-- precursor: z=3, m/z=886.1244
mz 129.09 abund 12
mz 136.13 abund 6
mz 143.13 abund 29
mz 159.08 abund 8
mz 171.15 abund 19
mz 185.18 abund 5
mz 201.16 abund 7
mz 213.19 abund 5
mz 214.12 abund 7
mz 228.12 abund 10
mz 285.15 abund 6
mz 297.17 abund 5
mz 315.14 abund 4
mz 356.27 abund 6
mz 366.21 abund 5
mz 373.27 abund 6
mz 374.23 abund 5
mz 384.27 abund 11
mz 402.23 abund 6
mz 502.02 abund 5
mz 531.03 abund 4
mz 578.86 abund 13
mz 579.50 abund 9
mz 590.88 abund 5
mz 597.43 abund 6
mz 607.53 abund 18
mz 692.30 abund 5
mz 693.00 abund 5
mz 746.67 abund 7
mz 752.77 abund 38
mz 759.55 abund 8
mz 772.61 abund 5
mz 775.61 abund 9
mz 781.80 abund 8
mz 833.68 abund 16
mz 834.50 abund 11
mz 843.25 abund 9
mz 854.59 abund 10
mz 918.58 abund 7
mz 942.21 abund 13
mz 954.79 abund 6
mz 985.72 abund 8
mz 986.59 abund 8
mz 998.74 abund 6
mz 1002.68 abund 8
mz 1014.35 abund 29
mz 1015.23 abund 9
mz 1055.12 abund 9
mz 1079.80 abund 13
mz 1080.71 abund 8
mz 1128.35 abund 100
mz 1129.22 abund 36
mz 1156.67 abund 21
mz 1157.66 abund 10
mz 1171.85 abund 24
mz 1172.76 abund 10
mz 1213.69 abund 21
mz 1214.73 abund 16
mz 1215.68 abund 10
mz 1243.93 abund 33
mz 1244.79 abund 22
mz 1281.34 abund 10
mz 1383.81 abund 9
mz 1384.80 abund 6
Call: AVGSSPMGSSEGLLGLGPGPNGHSHLLK (99%)
PTMs: none | Elemental formula: C114H186N34O37S | Calculated mass: 2655.3439 Da | Matched intensity: 64% | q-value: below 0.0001 | Order not fixed by the main ion series: A1-V2, S10-L14, G15-L16, P18-G19, P20-H23, S24-H25, L26-K28
Identified fragments: y_1-H2O at 129.09, a_2 at 143.13, b_2 at 171.15, b_3 at 228.12, b_4-H2O at 297.17, b_4 at 315.14, y_3-NH3 at 356.27, y_3 at 373.27, b_5-H2O at 384.27, b_5 at 402.23, y_9++ at 502.02, y_11++ at 578.86, y_5 at 597.43, y_12++ at 607.53, y_14++ at 692.30, y_23+++ at 752.77, b_10-H2O at 843.25, y_19++ at 942.21, y_20++ at 985.72, y_9 at 1002.68, y_21++ at 1014.35, y_22++ at 1079.80, y_23++ at 1128.35, y_11 at 1156.67, y_11 isotope at 1157.66, y_24++ at 1171.85, y_12 at 1213.69, y_12 isotope at 1214.73, y_26++ at 1243.93, y_14 at 1383.81, y_14 isotope at 1384.80

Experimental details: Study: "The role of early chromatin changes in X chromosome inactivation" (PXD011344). The material is from Mus musculus. The sample: strain: TX1072 female embryonic stem cell line or derived clone; material: embryonic stem cell nuclear extract; extract: anti-FLAG immunoprecipitation, on-bead digest. Proteolytic enzyme: trypsin. Instrument: Orbitrap Fusion, HCD. Fragments were measured at unit resolution, so match them within 0.5 m/z.